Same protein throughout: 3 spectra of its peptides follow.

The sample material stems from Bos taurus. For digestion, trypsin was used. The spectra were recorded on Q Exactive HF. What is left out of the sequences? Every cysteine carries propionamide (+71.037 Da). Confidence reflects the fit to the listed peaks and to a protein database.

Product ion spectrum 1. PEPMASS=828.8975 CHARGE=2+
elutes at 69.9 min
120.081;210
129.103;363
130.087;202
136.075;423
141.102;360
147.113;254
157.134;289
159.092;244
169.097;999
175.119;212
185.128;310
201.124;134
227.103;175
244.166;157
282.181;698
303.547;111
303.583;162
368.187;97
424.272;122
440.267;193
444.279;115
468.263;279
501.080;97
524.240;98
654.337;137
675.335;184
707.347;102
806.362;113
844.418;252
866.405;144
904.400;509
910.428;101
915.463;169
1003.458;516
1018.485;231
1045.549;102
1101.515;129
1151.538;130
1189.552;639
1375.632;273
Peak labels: 147.113: y1 +K, 675.335: y6, 904.400: y8 +ND, 1003.458: y9 +V, 1189.552: y10 +W, 1375.632: y11 +W, 169.097: b2 +PA, 282.181: b3 +L, 468.263: b4 +W, 654.337: b5 +W, 129.103: y1-H2O, 130.087: y1-NH3, 141.102: a2, 440.267: a4, 157.134: internal AL-CO, 185.128: internal AL, 159.092: W immonium
Proposed sequence: PALWWVNDQGDEVK, probable, 90%

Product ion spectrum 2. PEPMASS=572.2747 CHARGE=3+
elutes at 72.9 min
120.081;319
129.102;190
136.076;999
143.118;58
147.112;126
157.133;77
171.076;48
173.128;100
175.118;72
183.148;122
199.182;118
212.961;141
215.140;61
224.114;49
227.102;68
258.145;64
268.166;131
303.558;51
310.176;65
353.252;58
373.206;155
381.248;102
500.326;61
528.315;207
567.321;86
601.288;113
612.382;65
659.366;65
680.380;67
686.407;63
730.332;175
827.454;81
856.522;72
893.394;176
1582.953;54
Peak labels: 147.112: y1 +K, 373.206: y3 +PE, 601.288: y5 +NN, 730.332: y6 +E, 893.394: y7 +Y, 268.166: b3 +PIG, 381.248: b4 +L, 528.315: b5 +F, 129.102: y1-H2O, 258.145: y2-H2O, 183.148: a2, 353.252: a4, 227.102: internal PE, 120.081: F immonium, 136.076: Y immonium
Proposed sequence: PIGLFMYYENNPEK, confident, 99%

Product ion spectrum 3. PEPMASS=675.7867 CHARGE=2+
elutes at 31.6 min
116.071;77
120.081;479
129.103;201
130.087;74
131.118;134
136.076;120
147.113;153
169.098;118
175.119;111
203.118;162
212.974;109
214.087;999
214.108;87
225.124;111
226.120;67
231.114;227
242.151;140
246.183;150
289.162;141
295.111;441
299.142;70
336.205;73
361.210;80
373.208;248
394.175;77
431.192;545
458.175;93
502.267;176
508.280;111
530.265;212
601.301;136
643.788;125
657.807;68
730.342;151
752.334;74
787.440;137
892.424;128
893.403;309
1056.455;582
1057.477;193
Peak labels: 147.113: y1 +K, 373.208: y3 +PE, 601.301: y5 +NN, 730.342: y6 +E, 893.403: y7 +Y, 1056.455: y8 +Y, 295.111: b2 +FM[+15.9949], 458.175: b3 +Y, 129.103: y1-H2O, 130.087: y1-NH3, 231.114: b2-CH4SO, 394.175: b3-CH4SO, 643.788: prec-CH4SO^2, 120.081: F immonium, 136.076: Y immonium
Proposed sequence: FM[+15.9949]YYENNPEK, confident, 99%

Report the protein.
Acyl-coenzyme A synthetase ACSM1, mitochondrial (ACSM1, Q9BEA2).

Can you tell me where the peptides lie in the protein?
PALWWVNDQGDEVK (72-85), PIGLFMYYENNPEK (425-438), FMYYENNPEK (429-438).

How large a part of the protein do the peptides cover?
28 out of 577 residues (5%).